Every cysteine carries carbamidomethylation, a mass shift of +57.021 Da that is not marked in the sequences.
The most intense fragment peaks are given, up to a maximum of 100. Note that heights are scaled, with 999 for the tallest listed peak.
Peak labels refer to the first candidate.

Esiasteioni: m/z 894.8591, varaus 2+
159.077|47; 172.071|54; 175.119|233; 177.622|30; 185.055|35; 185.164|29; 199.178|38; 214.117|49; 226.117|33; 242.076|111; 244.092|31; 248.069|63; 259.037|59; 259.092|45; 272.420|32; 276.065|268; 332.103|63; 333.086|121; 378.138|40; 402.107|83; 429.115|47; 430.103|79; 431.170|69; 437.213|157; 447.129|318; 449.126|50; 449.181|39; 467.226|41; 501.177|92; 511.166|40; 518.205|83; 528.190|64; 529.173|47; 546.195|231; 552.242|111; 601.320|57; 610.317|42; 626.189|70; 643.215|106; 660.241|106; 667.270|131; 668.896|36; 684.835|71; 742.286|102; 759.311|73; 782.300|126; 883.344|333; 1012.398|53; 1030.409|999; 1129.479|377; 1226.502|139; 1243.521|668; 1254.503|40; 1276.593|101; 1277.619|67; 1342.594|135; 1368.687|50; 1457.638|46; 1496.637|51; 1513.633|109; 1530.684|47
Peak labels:
m/z 172.071: internal GN
m/z 175.119: y1
m/z 214.117: internal NV
m/z 248.069: a2
m/z 276.065: b2
m/z 332.103: internal CGN
m/z 333.086: b3
m/z 429.115: b4-H2O
m/z 430.103: b4-NH3
m/z 431.170: internal CGNV
m/z 437.213: y3
m/z 447.129: b4
m/z 518.205: a5
m/z 528.190: b5-H2O
m/z 529.173: b5-NH3
m/z 546.195: b5
m/z 552.242: y4
m/z 643.215: b6-NH3
m/z 660.241: b6
m/z 667.270: y5
m/z 742.286: b7-NH3
m/z 759.311: b7
m/z 782.300: y6
m/z 883.344: y7
m/z 1012.398: y8-H2O
m/z 1030.409: y8
m/z 1129.479: y9
m/z 1226.502: y10-NH3
m/z 1243.521: y10
m/z 1342.594: y11
m/z 1496.637: y13-NH3
Proposed sequence: DCGNVNVFTDDDFDR
Confidence: high, 99%
Alternative assignments: none
Mods: only the fixed ones; Formula: C73H105N21O30S; Error: -1.1 ppm; Share of listed intensity explained: 77%; Bond coverage: 12 of 14; Protein match: Valine--tRNA ligase (valS, O67411)

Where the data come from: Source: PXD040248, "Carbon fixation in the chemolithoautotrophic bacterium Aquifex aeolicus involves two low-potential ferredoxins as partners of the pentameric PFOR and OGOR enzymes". Organism of origin: Aquifex aeolicus. Recorded for this sample: strain: VF5; material: cells; medium: SME mineral medium with thiosulfate under H2/CO2; time: late exponential phase; extract: total protein extract (5% SDS), S-Trap digestion. Proteolysis: trypsin. Instrument: Q Exactive; fragmentation: HCD.